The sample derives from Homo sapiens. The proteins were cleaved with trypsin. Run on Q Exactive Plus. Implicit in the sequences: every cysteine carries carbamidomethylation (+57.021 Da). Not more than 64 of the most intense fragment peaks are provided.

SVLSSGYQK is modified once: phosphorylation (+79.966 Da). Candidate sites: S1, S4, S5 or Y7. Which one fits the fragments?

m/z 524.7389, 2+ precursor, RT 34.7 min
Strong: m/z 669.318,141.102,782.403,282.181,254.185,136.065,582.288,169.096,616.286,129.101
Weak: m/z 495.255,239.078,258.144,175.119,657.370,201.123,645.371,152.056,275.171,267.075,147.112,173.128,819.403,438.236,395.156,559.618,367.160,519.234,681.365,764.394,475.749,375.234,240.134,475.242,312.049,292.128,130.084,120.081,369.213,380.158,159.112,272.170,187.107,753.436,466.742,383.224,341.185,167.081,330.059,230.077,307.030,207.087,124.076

The modified site is S1, giving S[Phospho]VLSSGYQK. On the basis of b2 at 267.075, y6 at 669.318 and y7 at 782.403, the site that fits is S1, not S4. The fragment evidence, y5 at 582.288, y6 at 669.318 and y7 at 782.403, agrees with S1 but not with S5. Checked against y5 at 582.288, y6 at 669.318 and y7 at 782.403: S1 fits, no fit for Y7.

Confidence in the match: 0.99
Peak annotations: y1 (147.112); y2 (275.171); y3 (438.236); y4 (495.255); y5 (582.288); y6 (669.318); y7 (782.403); b2 (267.075); b3 (380.158); y1-H2O (129.101); y1-NH3 (130.084); y2-NH3 (258.144); y7-H2O (764.394); b2-H3PO4 (169.096); b3-H3PO4 (282.181); b4-H3PO4 (369.213); a2 (239.078); parent-H3PO4++ (475.749); internal-LS-CO (173.128); internal-LS (201.123); internal-YQ (292.128); internal-SSGY (395.156)